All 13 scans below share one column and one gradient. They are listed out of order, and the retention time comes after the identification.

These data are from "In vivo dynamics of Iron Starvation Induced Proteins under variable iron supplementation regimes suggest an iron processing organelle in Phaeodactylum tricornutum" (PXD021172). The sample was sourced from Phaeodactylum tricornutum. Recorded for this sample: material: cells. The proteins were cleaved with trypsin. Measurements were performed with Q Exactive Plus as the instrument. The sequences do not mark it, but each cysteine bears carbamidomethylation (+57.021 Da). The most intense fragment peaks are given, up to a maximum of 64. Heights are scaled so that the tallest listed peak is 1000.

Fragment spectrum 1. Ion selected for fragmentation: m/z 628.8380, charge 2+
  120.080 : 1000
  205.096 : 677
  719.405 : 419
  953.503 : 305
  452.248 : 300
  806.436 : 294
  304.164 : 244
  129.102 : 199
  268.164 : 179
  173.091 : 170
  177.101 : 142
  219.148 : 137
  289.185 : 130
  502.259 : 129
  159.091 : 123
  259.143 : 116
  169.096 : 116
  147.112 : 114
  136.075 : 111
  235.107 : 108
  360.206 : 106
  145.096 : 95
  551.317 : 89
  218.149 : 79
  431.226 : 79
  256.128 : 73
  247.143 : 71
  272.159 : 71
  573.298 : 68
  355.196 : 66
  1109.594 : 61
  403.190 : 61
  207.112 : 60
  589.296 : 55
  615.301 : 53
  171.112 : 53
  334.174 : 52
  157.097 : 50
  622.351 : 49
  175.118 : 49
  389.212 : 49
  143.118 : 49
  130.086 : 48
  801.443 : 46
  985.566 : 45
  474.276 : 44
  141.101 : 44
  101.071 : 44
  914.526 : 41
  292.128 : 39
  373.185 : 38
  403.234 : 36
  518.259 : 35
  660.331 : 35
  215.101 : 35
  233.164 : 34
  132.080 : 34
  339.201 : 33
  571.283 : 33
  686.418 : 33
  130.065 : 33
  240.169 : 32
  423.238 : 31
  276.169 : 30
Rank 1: FGVFSPAVYAAK
Estimated confidence: confident, 99%
Interpreted peaks:
120.080,Imm-F
129.102,y1-18
130.086,y1-17
136.075,Imm-Y
141.101,int. PA-28
143.118,int. AV-28
147.112,y1
157.097,int. GV
169.096,int. PA
171.112,int. AV
177.101,a2
205.096,b2
207.112,int. FS-28
218.149,y2
219.148,int. VF-28
235.107,int. FS
247.143,int. VF
256.128,int. SPA
268.164,int. PAV
272.159,y3-17
276.169,a3
289.185,y3
304.164,b3
334.174,int. VFS
355.196,int. SPAV
360.206,y7^2+
431.226,int. VFSP
452.248,y4
551.317,y5
573.298,int. PAVYAA
622.351,y6
719.405,y7
806.436,y8
953.503,y9
1109.594,y11
Elution time: 53.5 minutes

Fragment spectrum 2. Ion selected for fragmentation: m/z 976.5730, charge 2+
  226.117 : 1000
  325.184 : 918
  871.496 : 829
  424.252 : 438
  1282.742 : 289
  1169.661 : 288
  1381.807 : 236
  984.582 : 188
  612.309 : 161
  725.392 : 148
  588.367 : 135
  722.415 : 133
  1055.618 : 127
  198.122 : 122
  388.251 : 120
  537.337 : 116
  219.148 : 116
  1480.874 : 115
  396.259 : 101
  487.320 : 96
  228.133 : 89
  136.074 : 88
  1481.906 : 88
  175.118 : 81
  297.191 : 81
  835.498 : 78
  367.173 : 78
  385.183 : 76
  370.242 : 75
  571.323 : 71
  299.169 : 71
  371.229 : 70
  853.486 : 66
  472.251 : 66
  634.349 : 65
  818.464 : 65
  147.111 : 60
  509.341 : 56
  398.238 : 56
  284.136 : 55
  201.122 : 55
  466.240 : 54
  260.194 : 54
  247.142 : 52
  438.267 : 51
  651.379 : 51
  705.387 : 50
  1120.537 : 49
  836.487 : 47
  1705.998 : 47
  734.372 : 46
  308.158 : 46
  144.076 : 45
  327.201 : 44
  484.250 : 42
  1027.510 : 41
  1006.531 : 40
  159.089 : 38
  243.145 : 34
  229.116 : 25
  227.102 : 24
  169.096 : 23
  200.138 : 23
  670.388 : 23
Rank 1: FVPQVVLNALPWTVQIK
Estimated confidence: confident, 99%
Interpreted peaks:
147.111,y1
159.089,Imm-W
219.148,a2
247.142,b2
260.194,y2
299.169,int. LNA
325.184,int. VPQ
327.201,int. QVV
367.173,int. PWT-18
370.242,y3-18
371.229,y3-17
385.183,int. PWT
388.251,y3
398.238,int. VLNA
424.252,int. VPQV
472.251,b4
484.250,int. PWTV
487.320,y4
537.337,int. PQVVL
571.323,b5
588.367,y5
612.309,int. PWTVQ
651.379,int. PQVVLN
670.388,b6
725.392,int. PWTVQI
853.486,y7-18
871.496,y7
984.582,y8
1055.618,y9
1169.661,y10
1282.742,y11
1381.807,y12
1480.874,y13
1705.998,y15
Elution time: 83.3 minutes

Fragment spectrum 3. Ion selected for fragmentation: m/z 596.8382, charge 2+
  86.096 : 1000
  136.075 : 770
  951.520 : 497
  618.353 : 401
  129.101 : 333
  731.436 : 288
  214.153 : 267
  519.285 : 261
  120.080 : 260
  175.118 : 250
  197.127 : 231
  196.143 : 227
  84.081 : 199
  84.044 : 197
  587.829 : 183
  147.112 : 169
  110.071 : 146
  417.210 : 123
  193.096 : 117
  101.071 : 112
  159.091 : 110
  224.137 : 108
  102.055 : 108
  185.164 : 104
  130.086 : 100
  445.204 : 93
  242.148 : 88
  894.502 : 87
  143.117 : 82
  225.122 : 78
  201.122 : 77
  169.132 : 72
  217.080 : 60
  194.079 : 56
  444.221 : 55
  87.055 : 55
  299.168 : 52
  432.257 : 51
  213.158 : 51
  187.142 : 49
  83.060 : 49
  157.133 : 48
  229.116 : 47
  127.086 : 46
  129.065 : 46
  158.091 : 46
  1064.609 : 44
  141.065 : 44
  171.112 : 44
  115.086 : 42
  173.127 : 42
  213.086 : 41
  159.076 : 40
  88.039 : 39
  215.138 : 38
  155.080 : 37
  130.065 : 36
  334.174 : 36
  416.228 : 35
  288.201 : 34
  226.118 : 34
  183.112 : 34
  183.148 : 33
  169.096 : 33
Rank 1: QLGYIVSSGIR
Estimated confidence: confident, 99%
Interpreted peaks:
84.044,Imm-Q-17
86.096,Imm-L/I
101.071,a1
136.075,Imm-Y
143.117,int. LG-28
158.091,y1-17
171.112,int. LG
175.118,y1
185.164,int. IV-28
213.158,int. IV
214.153,a2
224.137,b2-18
225.122,b2-17
242.148,b2
288.201,y2
299.168,b3
334.174,int. LGY
432.257,y4
444.221,b4-18
445.204,b4-17
519.285,y5
587.829,precursor-18^2+
618.353,y6
731.436,y7
894.502,y8
951.520,y9
1064.609,y10
Elution time: 42.4 minutes

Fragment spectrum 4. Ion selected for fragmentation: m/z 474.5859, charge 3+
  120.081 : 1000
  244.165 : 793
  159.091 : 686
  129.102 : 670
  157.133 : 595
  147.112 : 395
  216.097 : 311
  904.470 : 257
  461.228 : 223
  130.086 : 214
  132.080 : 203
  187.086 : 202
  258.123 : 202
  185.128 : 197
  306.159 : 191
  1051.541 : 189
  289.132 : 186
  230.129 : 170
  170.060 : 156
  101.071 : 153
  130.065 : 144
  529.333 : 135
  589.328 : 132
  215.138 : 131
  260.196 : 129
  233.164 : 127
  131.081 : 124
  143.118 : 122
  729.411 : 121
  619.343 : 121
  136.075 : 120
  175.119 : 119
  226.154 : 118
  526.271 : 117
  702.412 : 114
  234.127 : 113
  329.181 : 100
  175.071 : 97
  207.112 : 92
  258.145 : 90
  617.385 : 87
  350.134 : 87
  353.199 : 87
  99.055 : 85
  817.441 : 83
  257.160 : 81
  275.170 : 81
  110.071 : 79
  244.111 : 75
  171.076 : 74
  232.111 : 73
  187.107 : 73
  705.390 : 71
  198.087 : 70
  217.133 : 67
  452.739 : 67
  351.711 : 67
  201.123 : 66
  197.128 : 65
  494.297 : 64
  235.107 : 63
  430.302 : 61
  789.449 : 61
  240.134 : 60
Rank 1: LAWFSDLKGEQK
Estimated confidence: confident, 99%
Interpreted peaks:
101.071,Imm-Q
120.081,Imm-F
129.102,y1-18
130.086,y1-17
147.112,y1
157.133,a2
159.091,Imm-W
185.128,b2
207.112,int. FS-28
230.129,int. AW-28
235.107,int. FS
257.160,y2-18
258.123,int. AW
258.145,y2-17
275.170,y2
350.134,int. FSD
351.711,y6^2+
353.199,b3-18
452.739,y8^2+
461.228,y4
526.271,y9^2+
589.328,y5
702.412,y6
817.441,y7
904.470,y8
1051.541,y9
Elution time: 44.9 minutes

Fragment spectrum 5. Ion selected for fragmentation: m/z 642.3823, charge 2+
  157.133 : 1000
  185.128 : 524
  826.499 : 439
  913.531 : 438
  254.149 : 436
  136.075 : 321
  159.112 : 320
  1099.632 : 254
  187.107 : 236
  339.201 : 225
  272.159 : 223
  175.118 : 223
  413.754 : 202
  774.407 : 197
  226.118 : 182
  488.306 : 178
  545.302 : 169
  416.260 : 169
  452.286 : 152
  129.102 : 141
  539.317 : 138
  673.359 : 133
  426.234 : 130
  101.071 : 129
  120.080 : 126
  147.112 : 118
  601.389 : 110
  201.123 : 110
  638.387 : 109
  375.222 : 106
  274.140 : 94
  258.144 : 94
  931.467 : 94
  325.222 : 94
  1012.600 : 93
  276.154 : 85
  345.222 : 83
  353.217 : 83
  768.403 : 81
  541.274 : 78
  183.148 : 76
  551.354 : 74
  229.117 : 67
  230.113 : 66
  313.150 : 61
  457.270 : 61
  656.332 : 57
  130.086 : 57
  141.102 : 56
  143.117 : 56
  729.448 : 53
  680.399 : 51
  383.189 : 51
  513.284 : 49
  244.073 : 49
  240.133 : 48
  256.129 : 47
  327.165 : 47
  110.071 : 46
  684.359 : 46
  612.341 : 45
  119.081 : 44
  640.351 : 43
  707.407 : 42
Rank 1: ALSVSPQILVEK
Estimated confidence: confident, 99%
Interpreted peaks:
101.071,Imm-Q
129.102,y1-18
130.086,y1-17
147.112,y1
157.133,a2
159.112,int. SV-28
185.128,b2
187.107,int. SV
201.123,int. LS
226.118,int. PQ
229.117,int. VE
254.149,b3-18
256.129,int. SVS-18
258.144,y2-18
272.159,b3
274.140,int. SVS
276.154,y2
313.150,int. SPQ
339.201,int. PQI
353.217,b4-18
375.222,y3
413.754,y7^2+
426.234,int. SPQI
452.286,int. PQIL
457.270,y8^2+
488.306,y4
551.354,int. PQILV
601.389,y5
680.399,int. PQILVE
729.448,y6
826.499,y7
913.531,y8
1012.600,y9
1099.632,y10
Elution time: 49.6 minutes

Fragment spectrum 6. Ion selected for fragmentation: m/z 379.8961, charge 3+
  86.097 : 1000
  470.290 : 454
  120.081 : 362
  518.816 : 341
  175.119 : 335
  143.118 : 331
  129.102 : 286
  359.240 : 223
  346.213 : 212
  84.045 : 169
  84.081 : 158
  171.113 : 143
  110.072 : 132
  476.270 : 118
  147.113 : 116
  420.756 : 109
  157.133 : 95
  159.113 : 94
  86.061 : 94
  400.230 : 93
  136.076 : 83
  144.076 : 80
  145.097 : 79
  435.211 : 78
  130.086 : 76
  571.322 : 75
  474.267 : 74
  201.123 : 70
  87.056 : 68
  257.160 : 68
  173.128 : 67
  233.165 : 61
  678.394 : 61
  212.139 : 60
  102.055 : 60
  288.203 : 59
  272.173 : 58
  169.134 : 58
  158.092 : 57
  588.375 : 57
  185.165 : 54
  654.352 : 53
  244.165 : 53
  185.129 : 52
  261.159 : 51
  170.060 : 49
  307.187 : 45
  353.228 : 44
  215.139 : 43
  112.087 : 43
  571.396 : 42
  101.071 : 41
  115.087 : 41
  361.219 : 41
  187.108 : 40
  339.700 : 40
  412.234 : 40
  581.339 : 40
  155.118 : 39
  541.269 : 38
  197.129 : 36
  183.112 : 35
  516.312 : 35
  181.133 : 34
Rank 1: TPVRLPDALR
Estimated confidence: confident, 99%
Interpreted peaks:
86.097,Imm-L/I
112.087,Imm-R-17
158.092,y1-17
171.113,a2
175.119,y1
288.203,y2
346.213,y9^3+
353.228,int. PVR
359.240,y3
420.756,y7^2+
470.290,y8^2+
474.267,y4
518.816,y9^2+
571.322,y5
678.394,int. PVRLPD
Elution time: 33.6 minutes

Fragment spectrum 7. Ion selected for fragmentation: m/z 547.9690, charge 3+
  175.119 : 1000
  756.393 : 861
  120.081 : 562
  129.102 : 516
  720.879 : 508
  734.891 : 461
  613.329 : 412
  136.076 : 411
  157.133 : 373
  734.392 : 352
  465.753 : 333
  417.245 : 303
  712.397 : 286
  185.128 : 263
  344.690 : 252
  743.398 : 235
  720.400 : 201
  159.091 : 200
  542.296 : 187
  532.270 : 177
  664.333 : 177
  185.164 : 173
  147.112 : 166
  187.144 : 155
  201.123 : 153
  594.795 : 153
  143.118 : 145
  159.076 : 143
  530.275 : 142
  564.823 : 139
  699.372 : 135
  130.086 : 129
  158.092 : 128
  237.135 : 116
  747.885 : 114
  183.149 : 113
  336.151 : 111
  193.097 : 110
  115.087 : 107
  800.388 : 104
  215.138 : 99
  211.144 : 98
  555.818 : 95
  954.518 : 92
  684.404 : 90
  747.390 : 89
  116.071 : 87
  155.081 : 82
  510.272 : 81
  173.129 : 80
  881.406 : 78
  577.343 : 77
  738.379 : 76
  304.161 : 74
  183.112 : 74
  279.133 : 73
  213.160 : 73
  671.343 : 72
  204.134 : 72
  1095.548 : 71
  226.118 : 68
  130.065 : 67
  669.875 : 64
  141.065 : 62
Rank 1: IAIREEIERDIER
Estimated confidence: confident, 99%
Interpreted peaks:
157.133,a2
158.092,y1-17
175.119,y1
185.128,b2
304.161,y2
344.690,y5^2+
417.245,y3
465.753,y7^2+
510.272,y12^3+
530.275,y8^2+
532.270,y4
542.296,precursor-17^3+
555.818,b9^2+
594.795,y9^2+
613.329,b10^2+
664.333,y10-17^2+
669.875,b11^2+
671.343,y5-17
684.404,a6
712.397,b6
720.879,y11-17^2+
734.392,b12^2+
734.891,b12^2+ isotope
756.393,y12-17^2+
800.388,y6-17
954.518,b8
Elution time: 37.9 minutes

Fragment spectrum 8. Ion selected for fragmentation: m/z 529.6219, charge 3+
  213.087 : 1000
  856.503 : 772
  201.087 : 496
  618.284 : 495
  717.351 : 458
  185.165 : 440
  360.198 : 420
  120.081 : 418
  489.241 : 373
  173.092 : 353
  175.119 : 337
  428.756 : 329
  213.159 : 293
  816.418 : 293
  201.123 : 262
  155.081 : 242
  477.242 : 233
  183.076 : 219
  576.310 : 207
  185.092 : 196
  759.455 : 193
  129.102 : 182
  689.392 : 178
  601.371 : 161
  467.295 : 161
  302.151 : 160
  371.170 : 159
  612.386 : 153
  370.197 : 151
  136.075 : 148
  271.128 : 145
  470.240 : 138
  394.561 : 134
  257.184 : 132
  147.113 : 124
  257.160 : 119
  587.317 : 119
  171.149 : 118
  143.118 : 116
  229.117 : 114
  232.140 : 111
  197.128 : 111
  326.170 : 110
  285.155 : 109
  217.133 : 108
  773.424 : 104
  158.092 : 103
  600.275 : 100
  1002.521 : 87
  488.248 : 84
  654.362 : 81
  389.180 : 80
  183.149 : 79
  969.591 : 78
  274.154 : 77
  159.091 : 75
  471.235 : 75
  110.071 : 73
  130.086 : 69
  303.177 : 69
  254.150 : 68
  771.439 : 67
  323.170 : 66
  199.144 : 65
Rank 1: LVAPGFSVVVEEGAGR
Estimated confidence: confident, 99%
Interpreted peaks:
120.081,Imm-F
158.092,y1-17
175.119,y1
185.165,a2
213.159,b2
232.140,y2
302.151,int. PGF
303.177,y3
360.198,y4
389.180,int. PGFS
471.235,y5-18
488.248,int. PGFSV
489.241,y5
587.317,int. PGFSVV
600.275,y6-18
618.284,y6
654.362,b7-18
717.351,y7
771.439,b8
816.418,y8
1002.521,y10
Elution time: 57.1 minutes

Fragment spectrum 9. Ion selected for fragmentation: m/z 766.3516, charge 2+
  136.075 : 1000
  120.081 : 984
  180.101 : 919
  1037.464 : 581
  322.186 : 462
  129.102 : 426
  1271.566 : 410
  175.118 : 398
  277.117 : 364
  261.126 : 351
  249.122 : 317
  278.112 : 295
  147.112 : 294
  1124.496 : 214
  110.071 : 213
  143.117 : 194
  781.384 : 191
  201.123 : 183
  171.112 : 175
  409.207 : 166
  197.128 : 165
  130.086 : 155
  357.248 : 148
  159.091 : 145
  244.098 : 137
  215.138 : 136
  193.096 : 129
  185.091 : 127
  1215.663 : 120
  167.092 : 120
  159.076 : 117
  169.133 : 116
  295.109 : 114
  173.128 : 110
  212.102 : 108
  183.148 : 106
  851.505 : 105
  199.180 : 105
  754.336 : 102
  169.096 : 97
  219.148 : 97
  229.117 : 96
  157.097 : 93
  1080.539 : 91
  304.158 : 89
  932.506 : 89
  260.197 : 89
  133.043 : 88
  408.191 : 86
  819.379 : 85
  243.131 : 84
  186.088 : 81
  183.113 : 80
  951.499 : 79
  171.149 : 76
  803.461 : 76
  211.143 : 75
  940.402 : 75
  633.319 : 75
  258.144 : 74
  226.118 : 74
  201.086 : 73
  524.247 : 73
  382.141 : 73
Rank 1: IM[+15.9949]FSPWTESDFR
Estimated confidence: confident, 99%
Interpreted peaks:
120.081,Imm-F
159.091,Imm-W
175.118,y1
197.128,b2-64
261.126,b2
322.186,y2
382.141,int. M[+15.9949]FS
408.191,b3
524.247,y4
754.336,y6
1037.464,y8
1124.496,y9
1271.566,y10
Elution time: 60.6 minutes

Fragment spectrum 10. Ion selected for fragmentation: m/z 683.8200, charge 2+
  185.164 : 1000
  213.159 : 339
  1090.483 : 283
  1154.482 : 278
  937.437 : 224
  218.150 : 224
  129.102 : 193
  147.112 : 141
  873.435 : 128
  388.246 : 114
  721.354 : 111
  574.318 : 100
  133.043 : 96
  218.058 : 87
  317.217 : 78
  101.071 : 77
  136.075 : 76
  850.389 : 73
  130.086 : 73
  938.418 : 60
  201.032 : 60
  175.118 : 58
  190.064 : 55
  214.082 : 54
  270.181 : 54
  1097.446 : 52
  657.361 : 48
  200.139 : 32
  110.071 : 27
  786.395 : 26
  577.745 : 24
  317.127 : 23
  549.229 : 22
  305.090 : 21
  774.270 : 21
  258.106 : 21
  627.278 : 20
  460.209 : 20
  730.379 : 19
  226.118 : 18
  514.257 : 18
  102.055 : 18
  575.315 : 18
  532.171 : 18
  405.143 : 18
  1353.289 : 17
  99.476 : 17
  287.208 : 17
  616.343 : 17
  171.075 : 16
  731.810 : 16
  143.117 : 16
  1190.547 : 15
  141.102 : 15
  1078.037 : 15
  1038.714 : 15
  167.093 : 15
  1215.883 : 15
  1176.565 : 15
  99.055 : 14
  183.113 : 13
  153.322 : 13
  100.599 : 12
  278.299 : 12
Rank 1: LVGCSEM[+15.9949]GEAVAK
Estimated confidence: confident, 99%
Interpreted peaks:
102.055,Imm-E
129.102,y1-18
130.086,y1-17
133.043,Imm-C(cam)
147.112,y1
185.164,a2
190.064,int. GC-28
200.139,y2-18
213.159,b2
218.058,int. GC
218.150,y2
258.106,int. GEA
270.181,b3
305.090,int. GCS
317.127,int. VGC
317.217,y3
405.143,int. M[+15.9949]GEA
460.209,y9-18^2+
549.229,y10^2+
574.318,y6
577.745,y11^2+
627.278,y12^2+
721.354,y7
786.395,y8-64
850.389,y8
873.435,y9-64
937.437,y9
1090.483,y11-64
1097.446,y10
1154.482,y11
Elution time: 19.3 minutes

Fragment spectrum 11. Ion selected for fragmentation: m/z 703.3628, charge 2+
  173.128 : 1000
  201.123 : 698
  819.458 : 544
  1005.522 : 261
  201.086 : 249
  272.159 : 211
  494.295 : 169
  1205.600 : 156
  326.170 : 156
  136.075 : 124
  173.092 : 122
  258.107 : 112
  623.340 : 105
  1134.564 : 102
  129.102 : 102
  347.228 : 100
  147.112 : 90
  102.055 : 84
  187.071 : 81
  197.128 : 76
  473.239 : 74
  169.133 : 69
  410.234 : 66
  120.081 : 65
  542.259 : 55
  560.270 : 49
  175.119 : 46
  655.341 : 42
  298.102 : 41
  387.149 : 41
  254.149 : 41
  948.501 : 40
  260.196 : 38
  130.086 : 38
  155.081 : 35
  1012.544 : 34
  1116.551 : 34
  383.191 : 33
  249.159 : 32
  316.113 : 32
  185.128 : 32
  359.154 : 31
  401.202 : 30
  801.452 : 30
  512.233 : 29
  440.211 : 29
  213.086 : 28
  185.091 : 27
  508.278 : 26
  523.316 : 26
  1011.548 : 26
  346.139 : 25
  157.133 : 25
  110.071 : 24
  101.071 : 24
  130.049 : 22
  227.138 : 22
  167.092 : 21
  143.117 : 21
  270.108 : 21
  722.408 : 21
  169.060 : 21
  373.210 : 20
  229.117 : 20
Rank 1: SLAEGEPVEFSIK
Estimated confidence: confident, 99%
Interpreted peaks:
102.055,Imm-E
120.081,Imm-F
129.102,y1-18
130.086,y1-17
147.112,y1
157.133,int. LA-28
169.060,int. EG-18
169.133,int. PV-28
173.092,int. AE-28
173.128,a2
185.128,int. LA
187.071,int. EG
197.128,int. PV
201.086,int. AE
201.123,b2
229.117,int. VE
254.149,b3-18
258.107,int. AEG
260.196,y2
272.159,b3
298.102,int. EGE-18
316.113,int. EGE
326.170,int. EPV
347.228,y3
373.210,a4
383.191,b4-18
387.149,int. AEGE
401.202,b4
410.234,y7^2+
440.211,b5-18
473.239,int. PVEF
494.295,y4
560.270,int. PVEFS
623.340,y5
722.408,y6
801.452,y7-18
819.458,y7
948.501,y8
1005.522,y9
1116.551,y10-18
1134.564,y10
1205.600,y11
Elution time: 49.5 minutes

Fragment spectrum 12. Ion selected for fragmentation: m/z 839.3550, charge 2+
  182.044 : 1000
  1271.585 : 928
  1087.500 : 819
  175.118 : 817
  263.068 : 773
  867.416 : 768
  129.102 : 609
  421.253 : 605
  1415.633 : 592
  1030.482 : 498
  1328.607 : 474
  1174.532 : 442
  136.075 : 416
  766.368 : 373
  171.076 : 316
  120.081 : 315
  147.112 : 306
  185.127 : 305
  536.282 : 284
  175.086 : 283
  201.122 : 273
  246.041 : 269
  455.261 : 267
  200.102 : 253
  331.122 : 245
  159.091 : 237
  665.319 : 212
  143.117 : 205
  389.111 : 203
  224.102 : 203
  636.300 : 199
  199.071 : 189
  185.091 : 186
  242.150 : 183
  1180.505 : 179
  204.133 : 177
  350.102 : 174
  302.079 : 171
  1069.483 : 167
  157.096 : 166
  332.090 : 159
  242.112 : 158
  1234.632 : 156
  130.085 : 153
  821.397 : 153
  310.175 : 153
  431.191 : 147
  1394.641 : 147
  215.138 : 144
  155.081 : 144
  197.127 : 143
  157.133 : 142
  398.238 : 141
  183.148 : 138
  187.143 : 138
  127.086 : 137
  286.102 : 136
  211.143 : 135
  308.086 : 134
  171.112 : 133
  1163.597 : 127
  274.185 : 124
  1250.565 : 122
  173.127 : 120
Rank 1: DM[+15.9949]SGPSGYTTEDFVR
Estimated confidence: confident, 99%
Interpreted peaks:
120.081,Imm-F
127.086,int. GP-28
136.075,Imm-Y
155.081,int. GP
157.096,int. PS-28
175.118,y1
185.091,int. PS
199.071,b2-64
224.102,int. SGP-18
242.112,int. SGP
263.068,b2
274.185,y2
286.102,b3-64
332.090,b3-18
350.102,b3
389.111,b4-18
421.253,y3
536.282,y4
636.300,y11^2+
665.319,y5
766.368,y6
867.416,y7
1030.482,y8
1069.483,y9-18
1087.500,y9
1174.532,y10
1271.585,y11
1328.607,y12
1415.633,y13
Elution time: 44.3 minutes

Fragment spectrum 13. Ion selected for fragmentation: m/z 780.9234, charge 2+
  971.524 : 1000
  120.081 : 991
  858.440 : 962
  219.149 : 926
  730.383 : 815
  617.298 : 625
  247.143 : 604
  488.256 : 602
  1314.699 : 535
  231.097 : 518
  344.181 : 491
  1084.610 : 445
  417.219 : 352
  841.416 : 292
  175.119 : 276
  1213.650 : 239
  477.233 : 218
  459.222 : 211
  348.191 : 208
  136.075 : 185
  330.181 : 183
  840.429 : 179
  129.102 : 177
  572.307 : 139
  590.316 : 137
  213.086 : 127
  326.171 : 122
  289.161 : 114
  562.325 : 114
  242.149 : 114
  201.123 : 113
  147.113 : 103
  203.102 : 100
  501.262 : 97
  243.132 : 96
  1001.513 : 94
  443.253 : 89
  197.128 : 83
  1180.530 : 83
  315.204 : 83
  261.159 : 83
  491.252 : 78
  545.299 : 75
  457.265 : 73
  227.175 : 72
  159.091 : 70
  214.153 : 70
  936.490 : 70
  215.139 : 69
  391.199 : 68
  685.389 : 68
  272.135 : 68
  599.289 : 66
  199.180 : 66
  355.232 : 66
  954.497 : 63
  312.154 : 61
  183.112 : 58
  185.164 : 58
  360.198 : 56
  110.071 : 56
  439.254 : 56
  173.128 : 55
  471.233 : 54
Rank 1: FVTELLQLEAGANR
Estimated confidence: confident, 99%
Interpreted peaks:
120.081,Imm-F
173.128,int. VT-28
175.119,y1
183.112,int. VT-18
199.180,int. LL-28
201.123,int. VT
203.102,int. TE-28
213.086,int. TE-18
214.153,int. LQ-28
215.139,int. EL-28
219.149,a2
227.175,int. LL
231.097,int. TE
242.149,int. LQ
243.132,int. EL
247.143,b2
272.135,y2-17
289.161,y2
326.171,int. TEL-18
330.181,b3-18
344.181,int. TEL
348.191,b3
355.232,int. LLQ
360.198,y3
417.219,y4
457.265,int. TELL
459.222,b4-18
471.233,y5-17
477.233,b4
488.256,y5
562.325,a5
572.307,b5-18
590.316,b5
599.289,y6-18
617.298,y6
685.389,b6-18
730.383,y7
840.429,y8-18
841.416,y8-17
858.440,y8
954.497,y9-17
971.524,y9
1084.610,y10
1213.650,y11
1314.699,y12
Elution time: 63.3 minutes